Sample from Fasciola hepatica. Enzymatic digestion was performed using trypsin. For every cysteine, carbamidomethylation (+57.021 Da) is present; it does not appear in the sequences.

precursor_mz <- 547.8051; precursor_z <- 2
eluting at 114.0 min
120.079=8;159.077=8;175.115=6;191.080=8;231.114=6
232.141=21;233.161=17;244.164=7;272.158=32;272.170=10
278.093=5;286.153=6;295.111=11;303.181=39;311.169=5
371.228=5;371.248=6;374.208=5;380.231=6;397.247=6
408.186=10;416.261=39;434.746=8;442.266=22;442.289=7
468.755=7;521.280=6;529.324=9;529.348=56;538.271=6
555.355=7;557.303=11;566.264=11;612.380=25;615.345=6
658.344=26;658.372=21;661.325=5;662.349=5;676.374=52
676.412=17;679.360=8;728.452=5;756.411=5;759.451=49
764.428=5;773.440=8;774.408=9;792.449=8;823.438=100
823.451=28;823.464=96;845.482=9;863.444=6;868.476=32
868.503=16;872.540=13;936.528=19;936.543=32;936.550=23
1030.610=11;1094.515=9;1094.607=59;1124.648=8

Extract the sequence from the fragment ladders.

The 2+ precursor at m/z 547.8051 corresponds to a neutral mass of 1093.596 Da.

y series, read from the C-terminus, beginning at water plus a proton (19.018):
y2 232.141: +213.123 = a gap (could be G + R, or N + V, in either order)
y3 303.181: +71.040 = A
y4 416.261: +113.080 = L/I
y5 529.348: +113.087 = L/I
y6 676.374: +147.026 = M(+15.99)
y7 823.451: +147.077 = F
y8 936.528: +113.077 = L/I
MH+ exceeds the last y ion by 158.07, corresponding to a gap (could be A + S, or G + T, in either order)

For the b series, read from the N-terminus and start from a proton (1.007):
b2 159.077: +158.070 = a gap (could be A + S, or G + T, in either order)
b3 272.158: +113.081 = L/I
b5 566.264: +294.106 = a gap (could be F + M(+15.99), or M + Y, in either order)
b6 679.360: +113.096 = L/I

What the steps support is {158.070}LFM[Oxidation]LLA{213.123}; they leave the rest open. Mass does not tell L from I, so L stands for either.

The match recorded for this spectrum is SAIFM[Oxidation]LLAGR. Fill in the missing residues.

SA weighs 158.069, for the gap of 158.070.
GR weighs 213.123, for the gap of 213.123.
Whole peptide: calculated 1093.595 Da, measured 1093.596.

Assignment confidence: high
Peak annotations:
232.14: y_2 +GR
303.18: y_3 +A
416.26: y_4 +L
529.35: y_5 +L
676.37: y_6 +M[Oxidation]
823.45: y_7 +F
936.53: y_8 +I
159.08: b_2 +SA
272.16: b_3 +I
566.26: b_5 +FM[Oxidation]
679.36: b_6 +L
286.15: y_3-NH3
612.38: y_6-CH4SO
759.45: y_7-CH4SO
872.54: y_8-CH4SO
774.41: b_7-H2O
244.16: a_3
538.27: a_5
1094.61: p
521.28: int(IFM[Oxidation]L)
120.08: imm. F